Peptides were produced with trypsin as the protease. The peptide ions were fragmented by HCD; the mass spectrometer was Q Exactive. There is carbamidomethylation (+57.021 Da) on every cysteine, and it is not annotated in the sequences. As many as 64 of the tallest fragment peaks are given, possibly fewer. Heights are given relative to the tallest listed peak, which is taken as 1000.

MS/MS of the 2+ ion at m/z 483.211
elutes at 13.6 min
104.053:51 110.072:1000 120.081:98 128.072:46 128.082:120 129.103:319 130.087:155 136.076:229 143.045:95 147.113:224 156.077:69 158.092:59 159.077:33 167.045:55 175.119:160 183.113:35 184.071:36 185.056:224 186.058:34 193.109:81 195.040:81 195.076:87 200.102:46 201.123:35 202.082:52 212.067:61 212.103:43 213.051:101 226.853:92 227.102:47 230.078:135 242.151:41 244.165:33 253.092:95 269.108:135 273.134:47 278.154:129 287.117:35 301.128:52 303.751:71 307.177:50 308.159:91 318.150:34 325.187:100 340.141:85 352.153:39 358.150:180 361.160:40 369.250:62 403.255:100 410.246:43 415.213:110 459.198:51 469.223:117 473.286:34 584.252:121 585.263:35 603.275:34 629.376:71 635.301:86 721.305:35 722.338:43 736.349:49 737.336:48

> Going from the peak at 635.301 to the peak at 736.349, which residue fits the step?
The step is 101.048; threonine (T) has residue mass 101.048 and matches it.

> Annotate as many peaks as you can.
147.11 is y1 +K, 278.15 is y2 +M, 415.21 is y3 +H, 635.30 is y5 +GY, 318.15 is y5(2+), 736.35 is y6 +T, 230.08 is b2 +DN, 129.10 is y1-H2O, 130.09 is y1-NH3, 212.07 is b2-H2O, 213.05 is b2-NH3, 202.08 is a2, 358.15 is int(GYH), 459.20 is int(TGYH), 104.05 is imm M, 110.07 is imm H, 136.08 is imm Y

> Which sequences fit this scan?
DNTGYHMK (98%)

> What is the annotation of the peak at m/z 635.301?
m/z 635.301 = y5; the last 5 residues (GYHMK), charge 1+.

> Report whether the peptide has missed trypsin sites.
Missed sites: 0.